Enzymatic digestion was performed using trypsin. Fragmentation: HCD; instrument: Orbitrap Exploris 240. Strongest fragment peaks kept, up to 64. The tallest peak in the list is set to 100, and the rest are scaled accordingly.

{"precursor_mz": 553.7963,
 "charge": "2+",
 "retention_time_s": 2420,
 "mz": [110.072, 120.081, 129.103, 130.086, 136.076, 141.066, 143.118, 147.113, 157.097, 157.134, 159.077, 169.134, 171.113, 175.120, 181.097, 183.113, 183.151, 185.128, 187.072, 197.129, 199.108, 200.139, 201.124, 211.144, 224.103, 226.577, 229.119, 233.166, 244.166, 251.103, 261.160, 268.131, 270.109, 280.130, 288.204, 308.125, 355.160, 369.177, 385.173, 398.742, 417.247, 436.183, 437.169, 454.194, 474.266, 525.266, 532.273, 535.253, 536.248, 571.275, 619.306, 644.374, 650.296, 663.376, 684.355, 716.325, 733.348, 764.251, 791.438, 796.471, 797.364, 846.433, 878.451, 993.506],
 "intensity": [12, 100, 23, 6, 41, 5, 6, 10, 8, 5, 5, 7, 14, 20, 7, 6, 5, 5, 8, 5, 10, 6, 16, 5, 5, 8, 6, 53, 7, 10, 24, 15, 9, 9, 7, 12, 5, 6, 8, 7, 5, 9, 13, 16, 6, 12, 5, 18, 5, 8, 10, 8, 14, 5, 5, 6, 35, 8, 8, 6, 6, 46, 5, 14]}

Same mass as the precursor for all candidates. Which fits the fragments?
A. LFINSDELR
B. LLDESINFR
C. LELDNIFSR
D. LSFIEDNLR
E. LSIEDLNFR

A fits best. Ion types: b and y; matched: 9 for A, 2 for B, 2 for C, 4 for D and 3 for E.

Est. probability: 99%
Labelled peaks:
120.081	Imm-F
175.120	y1
233.166	a2
261.160	b2
288.204	y2
417.247	y3
532.273	y4
619.306	y5
716.325	y6-NH3
733.348	y6
846.433	y7
993.506	y8